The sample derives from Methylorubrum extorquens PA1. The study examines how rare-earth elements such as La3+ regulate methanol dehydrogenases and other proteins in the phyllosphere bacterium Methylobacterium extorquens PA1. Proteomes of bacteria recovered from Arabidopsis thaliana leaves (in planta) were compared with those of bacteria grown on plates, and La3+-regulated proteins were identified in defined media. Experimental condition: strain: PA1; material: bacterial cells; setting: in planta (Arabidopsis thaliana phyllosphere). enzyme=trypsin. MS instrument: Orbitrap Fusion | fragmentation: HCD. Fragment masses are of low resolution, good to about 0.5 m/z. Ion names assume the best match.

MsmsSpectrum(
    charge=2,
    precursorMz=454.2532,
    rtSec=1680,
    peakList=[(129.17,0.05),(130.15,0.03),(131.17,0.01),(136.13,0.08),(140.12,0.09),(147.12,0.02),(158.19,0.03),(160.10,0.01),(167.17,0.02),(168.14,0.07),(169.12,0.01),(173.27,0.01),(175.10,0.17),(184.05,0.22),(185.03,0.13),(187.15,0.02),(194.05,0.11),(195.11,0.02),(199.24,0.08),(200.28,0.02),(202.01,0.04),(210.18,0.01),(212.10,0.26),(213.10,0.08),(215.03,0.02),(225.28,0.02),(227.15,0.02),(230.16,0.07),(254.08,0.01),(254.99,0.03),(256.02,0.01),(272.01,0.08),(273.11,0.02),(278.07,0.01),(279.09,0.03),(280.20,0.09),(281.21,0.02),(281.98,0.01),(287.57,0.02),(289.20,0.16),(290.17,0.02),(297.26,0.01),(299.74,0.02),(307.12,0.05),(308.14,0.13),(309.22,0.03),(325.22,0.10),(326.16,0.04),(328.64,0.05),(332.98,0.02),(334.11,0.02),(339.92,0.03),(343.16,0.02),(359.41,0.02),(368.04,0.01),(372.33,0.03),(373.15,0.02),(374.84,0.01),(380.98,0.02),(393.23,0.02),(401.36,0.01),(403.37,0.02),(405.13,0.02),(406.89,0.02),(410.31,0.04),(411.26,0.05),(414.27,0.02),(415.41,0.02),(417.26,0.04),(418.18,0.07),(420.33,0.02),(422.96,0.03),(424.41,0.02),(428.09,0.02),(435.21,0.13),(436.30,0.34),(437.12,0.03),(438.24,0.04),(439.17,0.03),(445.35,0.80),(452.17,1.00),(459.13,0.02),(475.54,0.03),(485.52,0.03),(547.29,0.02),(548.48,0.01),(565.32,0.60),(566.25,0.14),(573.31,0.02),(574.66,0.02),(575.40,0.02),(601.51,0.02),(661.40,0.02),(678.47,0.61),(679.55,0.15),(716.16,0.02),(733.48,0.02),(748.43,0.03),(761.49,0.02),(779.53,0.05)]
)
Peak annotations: y1 +R 175.10, y2 +N 289.20, y3 +Y 452.17, y4 +I 565.32, y5 +L 678.47, y6 +T 779.53, b2 +QT 230.16, b3 +L 343.16, b6 +IYN 733.48, y1-NH3 158.19, y3-NH3 435.21, b2-H2O 212.10, b3-H2O 325.22, b4-H2O 438.24, precursor-H2O²⁺ 445.35, imm. Y 136.13, y4 isotope 566.25, y5 isotope 679.55
ID: QTLIYNR
Estimated confidence: firm, 99%
Elemental formula: C40H66N12O12; Calculated monoisotopic mass: 906.4923 Da; Precursor mass error: -0.5 ppm; Share of listed intensity explained: 59%; Taxon: Methylorubrum extorquens; Order not shown by the fragments: none